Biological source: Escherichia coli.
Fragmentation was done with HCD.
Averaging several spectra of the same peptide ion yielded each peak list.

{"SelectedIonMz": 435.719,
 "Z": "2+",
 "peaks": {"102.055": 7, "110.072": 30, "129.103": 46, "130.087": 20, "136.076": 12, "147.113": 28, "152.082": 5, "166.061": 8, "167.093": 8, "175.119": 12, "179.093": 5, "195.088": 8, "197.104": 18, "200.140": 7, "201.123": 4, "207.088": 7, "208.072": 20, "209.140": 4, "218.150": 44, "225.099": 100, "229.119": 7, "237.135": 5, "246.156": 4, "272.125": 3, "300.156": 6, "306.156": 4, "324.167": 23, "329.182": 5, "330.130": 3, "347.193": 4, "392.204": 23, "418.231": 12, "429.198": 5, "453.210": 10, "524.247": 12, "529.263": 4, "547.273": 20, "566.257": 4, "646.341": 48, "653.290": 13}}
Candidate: SHVEAEAK, 99%
Modifications: none
Matched intensity: 86%
Residues the ladder does not order: none
Ion assignments: b2 = 225.10; y6 = 646.34; y1-H2O = 129.10; y2 = 218.15; imm H = 110.07; y1 = 147.11; y7 2+ = 392.20; b3 = 324.17; y1-NH3 = 130.09; y5 = 547.27; a2 = 197.10; b6 = 653.29; y4 = 418.23; b5 = 524.25; b4 = 453.21; b2-H2O = 207.09; internal-VE = 229.12; y2-H2O = 200.14; imm E = 102.06; internal-VEA = 300.16; y3-H2O = 329.18; internal-HV = 237.14; internal-VEAE = 429.20; y2-NH3 = 201.12; y5-H2O = 529.26; y3 = 347.19; internal-HV-CO = 209.14; b3-H2O = 306.16; internal-AEA = 272.13; internal-EAE = 330.13